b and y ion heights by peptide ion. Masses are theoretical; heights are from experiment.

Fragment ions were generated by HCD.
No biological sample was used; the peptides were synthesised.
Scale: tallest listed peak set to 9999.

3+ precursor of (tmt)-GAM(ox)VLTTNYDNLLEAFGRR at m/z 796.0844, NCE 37
m=120.081 i=562 = imm(F)
m=175.119 i=5058 = y1
m=268.159 i=225 = y4 2+
m=287.192 i=899 = b1
m=303.677 i=3147 = y5 2+
m=358.229 i=1349 = b2
m=368.198 i=449 = y6 2+
m=388.242 i=674 = y3
m=424.741 i=674 = y7 2+
m=481.283 i=674 = y8 2+
m=505.264 i=1461 = b3
m=535.310 i=337 = y4
m=538.304 i=9999 = y9 2+
m=595.817 i=449 = y10 2+
m=604.333 i=2359 = b4
m=606.347 i=1236 = y5
m=677.349 i=562 = y11 2+
m=717.417 i=1573 = b5
m=734.371 i=449 = y12 2+
m=735.390 i=1236 = y6
m=784.894 i=562 = y13 2+
m=818.464 i=1124 = b6
m=835.418 i=449 = y14 2+
m=848.474 i=787 = y7
m=891.960 i=337 = y15 2+
m=919.512 i=562 = b7
m=1033.555 i=449 = b8
m=1075.601 i=1236 = y9
m=1190.628 i=337 = y10

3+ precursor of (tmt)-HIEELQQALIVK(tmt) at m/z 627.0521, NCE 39
m=305.182 i=1100 = b3 2+
m=367.229 i=1999 = b1
m=369.703 i=5400 = b4 2+
m=376.276 i=6201 = y1
m=426.245 i=2800 = b5 2+
m=475.344 i=9999 = y2
m=480.313 i=1500 = b2
m=490.274 i=4299 = b6 2+
m=554.303 i=3701 = b7 2+
m=588.428 i=6098 = y3
m=589.822 i=2700 = b8 2+
m=609.356 i=1999 = b3
m=700.422 i=200 = y10 2+
m=701.512 i=3300 = y4
m=738.398 i=5000 = b4
m=772.549 i=1500 = y5
m=851.482 i=3601 = b5
m=900.608 i=500 = y6
m=979.541 i=1999 = b6
m=1107.600 i=400 = b7
m=1178.637 i=400 = b8

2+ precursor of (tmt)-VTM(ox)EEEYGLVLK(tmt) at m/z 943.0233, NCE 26
m=329.239 i=7597 = b1
m=376.276 i=9999 = y1
m=430.286 i=2700 = b2
m=489.360 i=8197 = y2
m=577.322 i=1300 = b3
m=588.428 i=4099 = y3
m=701.512 i=1200 = y4
m=706.364 i=2099 = b4
m=758.534 i=4399 = y5
m=778.908 i=300 = y11 2+
m=835.407 i=1899 = b5
m=921.597 i=4399 = y6
m=964.449 i=3401 = b6
m=1050.640 i=2800 = y7
m=1127.513 i=2400 = b7
m=1179.682 i=2400 = y8
m=1184.534 i=1300 = b8
m=1297.618 i=2199 = b9
m=1308.725 i=1500 = y9
m=1396.687 i=3701 = b10
m=1509.771 i=2700 = b11
m=1556.808 i=3000 = y11

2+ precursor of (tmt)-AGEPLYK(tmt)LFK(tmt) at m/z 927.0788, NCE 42
m=301.207 i=4299 = b1
m=358.229 i=5000 = b2
m=376.276 i=6098 = y1
m=487.271 i=9999 = b3
m=523.344 i=3200 = y2
m=584.324 i=3000 = b4
m=636.428 i=3401 = y3
m=683.947 i=1700 = y7 2+
m=697.408 i=2900 = b5
m=860.472 i=2300 = b6
m=993.686 i=1600 = y4
m=1156.749 i=900 = y5
m=1217.729 i=1700 = b7
m=1330.813 i=800 = b8
m=1366.886 i=1400 = y7

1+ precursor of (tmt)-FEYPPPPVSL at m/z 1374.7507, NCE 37
m=219.134 i=400 = y2
m=318.202 i=100 = y3
m=377.239 i=3501 = b1
m=415.255 i=1400 = y4
m=506.281 i=9999 = b2
m=512.308 i=7797 = y5
m=609.361 i=3601 = y6
m=669.345 i=3601 = b3
m=706.413 i=1700 = y7
m=766.397 i=2099 = b4
m=863.450 i=200 = b5

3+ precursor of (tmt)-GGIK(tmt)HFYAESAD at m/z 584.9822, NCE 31
m=134.045 i=1232 = y1
m=205.082 i=1643 = y2
m=292.114 i=1232 = y3
m=407.781 i=2465 = b4 2+
m=421.157 i=411 = y4
m=476.311 i=9999 = b5 2+
m=549.845 i=7943 = b6 2+
m=631.377 i=6027 = b7 2+
m=666.895 i=3834 = b8 2+
m=731.416 i=6848 = b9 2+
m=774.932 i=2465 = b10 2+

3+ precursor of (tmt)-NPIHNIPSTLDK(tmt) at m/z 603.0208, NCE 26
m=344.213 i=222 = b1
m=346.208 i=1555 = b4 2+
m=376.276 i=889 = y1
m=403.230 i=9999 = b5 2+
m=445.263 i=3776 = y6 2+
m=459.772 i=7109 = b6 2+
m=491.303 i=889 = y2
m=501.805 i=444 = y7 2+
m=508.298 i=222 = b7 2+
m=554.350 i=666 = b3
m=604.387 i=666 = y3
m=691.409 i=444 = b4
m=705.434 i=666 = y4
m=716.393 i=222 = b11 2+
m=792.466 i=666 = y5
m=805.452 i=666 = b5
m=889.519 i=8442 = y6
m=918.536 i=1777 = b6
m=1002.603 i=222 = y7

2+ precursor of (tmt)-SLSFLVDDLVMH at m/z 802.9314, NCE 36
m=156.077 i=9999 = y1
m=287.117 i=4899 = y2
m=317.202 i=800 = b1
m=386.186 i=500 = y3
m=430.286 i=1000 = b2
m=499.270 i=300 = y4
m=517.318 i=1100 = b3
m=614.297 i=300 = y5
m=664.387 i=3300 = b4
m=777.471 i=4399 = b5
m=876.539 i=1100 = b6
m=991.566 i=1200 = b7
m=1106.593 i=5297 = b8
m=1219.677 i=1600 = b9
m=1318.746 i=700 = b10
m=1449.786 i=800 = b11